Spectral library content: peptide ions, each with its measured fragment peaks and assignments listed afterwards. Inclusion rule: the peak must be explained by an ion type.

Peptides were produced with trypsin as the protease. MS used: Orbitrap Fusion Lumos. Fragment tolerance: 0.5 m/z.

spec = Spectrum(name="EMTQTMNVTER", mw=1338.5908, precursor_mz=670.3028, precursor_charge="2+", mass_to_charge=np.array([233.1, 405.3, 490.3, 504.5, 618.3, 749.4, 850.4, 978.5, 1079.6]), rel_int=np.array([17, 24, 13, 16, 36, 87, 100, 43, 69]), ion=["a2", "y3", "b4", "y4", "y5", "y6", "y7", "y8", "y9"])
How sure: very high

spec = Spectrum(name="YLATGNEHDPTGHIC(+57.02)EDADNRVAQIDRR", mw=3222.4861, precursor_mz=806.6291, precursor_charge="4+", mass_to_charge=np.array([175.2, 249.2, 277.2, 331.3, 564.5, 611.2, 657.6, 675.9, 738.1, 859.7, 907.2, 916.2, 926.0, 959.8, 1001.5, 1021.2, 1049.1, 1103.4, 1112.0, 1169.8, 1256.7]), rel_int=np.array([23, 60, 36, 20, 50, 16, 30, 15, 90, 61, 55, 34, 56, 100, 46, 25, 20, 94, 44, 16, 15]), ion=["y1", "a2", "b2", "y2", "y9^2", "y15^3", "y11^2", "y17^3", "b20^3", "y14^2", "y15-H2O^2 or y23^3", "y15^2", "y24^3", "y25^3", "b9", "y27^3", "b19^2", "y19-H2O^2 or y19-NH3^2", "y19^2", "y20^2", "b12"])
How sure: very high